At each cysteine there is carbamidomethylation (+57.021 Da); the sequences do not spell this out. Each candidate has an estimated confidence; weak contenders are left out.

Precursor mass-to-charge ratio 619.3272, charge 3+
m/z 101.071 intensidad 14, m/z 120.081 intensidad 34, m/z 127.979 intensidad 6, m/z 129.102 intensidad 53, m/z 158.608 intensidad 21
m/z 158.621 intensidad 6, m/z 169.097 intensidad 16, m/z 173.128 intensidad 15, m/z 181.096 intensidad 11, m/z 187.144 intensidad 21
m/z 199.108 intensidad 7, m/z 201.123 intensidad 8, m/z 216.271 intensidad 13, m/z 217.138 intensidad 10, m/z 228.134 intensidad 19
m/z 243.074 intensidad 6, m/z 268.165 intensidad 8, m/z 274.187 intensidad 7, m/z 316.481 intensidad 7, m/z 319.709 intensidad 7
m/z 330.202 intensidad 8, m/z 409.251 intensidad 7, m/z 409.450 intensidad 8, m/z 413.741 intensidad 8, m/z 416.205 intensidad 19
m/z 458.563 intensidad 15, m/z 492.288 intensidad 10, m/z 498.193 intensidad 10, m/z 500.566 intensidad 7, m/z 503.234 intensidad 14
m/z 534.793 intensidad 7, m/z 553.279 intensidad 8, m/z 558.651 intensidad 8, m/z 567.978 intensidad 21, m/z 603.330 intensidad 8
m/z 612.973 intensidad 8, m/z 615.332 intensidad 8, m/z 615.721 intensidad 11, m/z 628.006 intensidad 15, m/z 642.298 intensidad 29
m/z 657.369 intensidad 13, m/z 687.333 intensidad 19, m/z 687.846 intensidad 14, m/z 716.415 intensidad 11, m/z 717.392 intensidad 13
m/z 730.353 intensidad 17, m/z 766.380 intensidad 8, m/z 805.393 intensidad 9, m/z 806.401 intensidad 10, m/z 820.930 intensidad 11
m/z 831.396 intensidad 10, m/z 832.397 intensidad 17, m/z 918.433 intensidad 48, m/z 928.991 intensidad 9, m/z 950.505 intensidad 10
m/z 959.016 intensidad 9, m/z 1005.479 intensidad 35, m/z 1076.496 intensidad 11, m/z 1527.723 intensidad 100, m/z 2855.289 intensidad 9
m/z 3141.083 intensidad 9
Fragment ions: 615.332 is y5; 730.353 is y6 +D; 831.396 is y7 +T; 416.205 is y7++; 918.433 is y8 +S; 1005.479 is y9 +S; 503.234 is y9++; 1076.496 is y10 +A; 687.333 is y13++ +PTV; 820.930 is y16++ +PAV; 129.102 is y1-H2O; 199.108 is b2-NH3; 268.165 is internal PAV
Call: SKPAVPTVASSTDMLHSK
Match confidence: 0.90
Competing matches: -
Precursor mass error: +4.7 ppm
Matched intensity: 28%
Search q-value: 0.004
Protein match: Cytoskeleton-associated protein 5 (CKAP5, Q14008)

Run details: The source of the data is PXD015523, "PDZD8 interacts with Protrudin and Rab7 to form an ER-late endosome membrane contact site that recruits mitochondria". Organism of origin: Homo sapiens. The study identifies interaction partners of the ER protein PDZD8 and of Protrudin (ZFYVE27) to characterise an ER–late endosome membrane contact site. Endogenous proteins were immunoprecipitated from crosslinked HCT116 cells with anti-PDZD8 or anti-Protrudin antibodies, or without antibody as control, in three biological replicates each, and analysed by label-free mass spectrometry. The sample: strain: HCT116; material: cells; treatment: DSP crosslinking; extract: immunoprecipitation, on-bead tryptic digest. The proteins underwent trypsin digestion. MS used: Q Exactive Plus. Fragment peaks have been charge-reduced to 1+ wherever their charge could be determined.